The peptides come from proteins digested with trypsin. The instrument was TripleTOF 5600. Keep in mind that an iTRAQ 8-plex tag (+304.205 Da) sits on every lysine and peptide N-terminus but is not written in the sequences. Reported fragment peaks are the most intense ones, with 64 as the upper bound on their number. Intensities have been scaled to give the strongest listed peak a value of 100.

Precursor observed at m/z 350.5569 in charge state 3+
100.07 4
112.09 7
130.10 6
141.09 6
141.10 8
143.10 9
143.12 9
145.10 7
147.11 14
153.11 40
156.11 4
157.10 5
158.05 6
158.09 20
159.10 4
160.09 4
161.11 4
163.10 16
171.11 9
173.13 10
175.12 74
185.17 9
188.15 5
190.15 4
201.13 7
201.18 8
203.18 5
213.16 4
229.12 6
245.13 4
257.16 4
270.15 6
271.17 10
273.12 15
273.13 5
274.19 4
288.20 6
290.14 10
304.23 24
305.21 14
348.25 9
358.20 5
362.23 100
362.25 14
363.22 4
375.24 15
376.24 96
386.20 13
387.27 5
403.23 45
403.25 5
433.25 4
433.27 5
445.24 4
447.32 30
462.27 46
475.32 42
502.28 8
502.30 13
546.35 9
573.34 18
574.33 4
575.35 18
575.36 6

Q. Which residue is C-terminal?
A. Arginine, R.

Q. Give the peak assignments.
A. y1 175.12; y2 288.20; y3 375.24; y4 462.27; y5 575.35; b1 376.24; b2 475.32; y1-NH3 158.09; y2-NH3 271.17; y3-NH3 358.20; y4-NH3 445.24; a1 348.25; a2 447.32; internal-VL-CO 185.17; internal-VL 213.16; immonium R-NH3 112.09; intact tag 305.21

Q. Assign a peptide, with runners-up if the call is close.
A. AVLSSIR, probability 99%

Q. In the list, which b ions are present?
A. b1 and b2.

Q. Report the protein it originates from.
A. Uncharacterized protein (TEU_04700, A0A097QT98), residues 150 to 156.

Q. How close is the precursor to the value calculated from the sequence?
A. The calculated m/z equals 350.5589; accordingly, the error equals -5.6 ppm.